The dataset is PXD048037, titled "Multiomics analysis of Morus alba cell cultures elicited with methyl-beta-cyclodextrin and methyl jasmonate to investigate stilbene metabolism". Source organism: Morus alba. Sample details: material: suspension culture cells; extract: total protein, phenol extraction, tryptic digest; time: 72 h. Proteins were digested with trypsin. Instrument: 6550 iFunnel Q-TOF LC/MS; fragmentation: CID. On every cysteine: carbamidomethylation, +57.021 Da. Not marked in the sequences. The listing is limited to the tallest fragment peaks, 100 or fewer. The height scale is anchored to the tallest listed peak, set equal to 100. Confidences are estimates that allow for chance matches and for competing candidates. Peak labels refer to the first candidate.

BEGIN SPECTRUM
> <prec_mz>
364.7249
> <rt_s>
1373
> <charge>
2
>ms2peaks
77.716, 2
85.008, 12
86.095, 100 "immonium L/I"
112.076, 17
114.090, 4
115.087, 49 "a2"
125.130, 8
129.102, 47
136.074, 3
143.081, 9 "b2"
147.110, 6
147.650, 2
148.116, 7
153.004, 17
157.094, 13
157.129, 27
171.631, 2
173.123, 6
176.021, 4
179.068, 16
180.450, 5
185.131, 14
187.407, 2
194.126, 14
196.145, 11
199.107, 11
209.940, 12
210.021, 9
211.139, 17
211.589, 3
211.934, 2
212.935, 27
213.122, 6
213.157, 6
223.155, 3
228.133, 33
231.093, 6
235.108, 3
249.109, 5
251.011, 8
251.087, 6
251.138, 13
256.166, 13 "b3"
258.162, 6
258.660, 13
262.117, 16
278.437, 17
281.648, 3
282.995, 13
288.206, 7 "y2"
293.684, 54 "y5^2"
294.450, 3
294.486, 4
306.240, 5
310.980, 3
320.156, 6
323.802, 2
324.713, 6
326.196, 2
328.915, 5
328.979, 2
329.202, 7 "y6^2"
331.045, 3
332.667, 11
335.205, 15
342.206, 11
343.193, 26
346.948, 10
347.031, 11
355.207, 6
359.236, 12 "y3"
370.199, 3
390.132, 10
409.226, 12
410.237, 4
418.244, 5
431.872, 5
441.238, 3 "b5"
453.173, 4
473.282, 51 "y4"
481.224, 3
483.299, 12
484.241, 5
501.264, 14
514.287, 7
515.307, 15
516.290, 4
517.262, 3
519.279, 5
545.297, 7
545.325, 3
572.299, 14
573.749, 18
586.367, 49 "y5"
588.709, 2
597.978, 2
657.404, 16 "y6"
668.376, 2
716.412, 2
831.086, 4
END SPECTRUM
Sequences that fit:
#1 AAINAIR | strong
Chemical formula: C31H57N11O9
Share of listed intensity explained: 32%
Bonds covered: 5 of 6
Neutral mass: 727.435 Da
Residues whose order the peaks leave open: I6-R7